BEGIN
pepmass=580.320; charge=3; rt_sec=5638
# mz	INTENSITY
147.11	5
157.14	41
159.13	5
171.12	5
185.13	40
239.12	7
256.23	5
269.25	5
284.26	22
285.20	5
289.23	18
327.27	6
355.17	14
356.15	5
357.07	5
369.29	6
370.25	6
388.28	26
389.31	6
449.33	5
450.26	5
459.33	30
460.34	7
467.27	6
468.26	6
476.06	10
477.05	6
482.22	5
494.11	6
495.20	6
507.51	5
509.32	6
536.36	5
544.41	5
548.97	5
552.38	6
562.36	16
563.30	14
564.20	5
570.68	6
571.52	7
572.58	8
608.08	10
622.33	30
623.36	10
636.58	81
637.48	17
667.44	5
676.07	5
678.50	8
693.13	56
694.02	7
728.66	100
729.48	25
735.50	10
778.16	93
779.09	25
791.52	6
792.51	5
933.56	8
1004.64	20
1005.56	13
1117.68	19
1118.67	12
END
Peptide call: ALVALGAVDTALYAVGGR and a sodium ion in place of a proton (+21.982 Da), position not fixed by the fragments - 90%
Observed mass: 1737.938 Da
Interpreted peaks: 289.23 is y3, 388.28 is y4, 459.33 is y5, 622.33 is y6, 735.50 is y7, 572.58 is y11 2+, 608.08 is y12 2+, 636.58 is y13 2+, 693.13 is y14 2+, 728.66 is y15 2+, 778.16 is y16 2+, 185.13 is b2, 284.26 is b3, 355.17 is b4, 468.26 is b5, 933.56 is b10, 467.27 is b10 2+, 1004.64 is b11, 1117.68 is b12, 450.26 is b5-H2O, 256.23 is a3, 327.27 is a4, 157.14 is y1-H2O or a2, 389.31 is y4 M+1, 460.34 is y5 M+1, 623.36 is y6 M+1, 1005.56 is b11 M+1, 1118.67 is b12 M+1

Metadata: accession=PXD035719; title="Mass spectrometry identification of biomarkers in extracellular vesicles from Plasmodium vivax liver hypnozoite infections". Sample details: material: plasma extracellular vesicles. Enzyme used for proteolysis: trypsin. Spectra were acquired by HCD fragmentation; the instrument was Orbitrap Fusion Lumos. The fragment scans are low resolution (about ±0.5 m/z).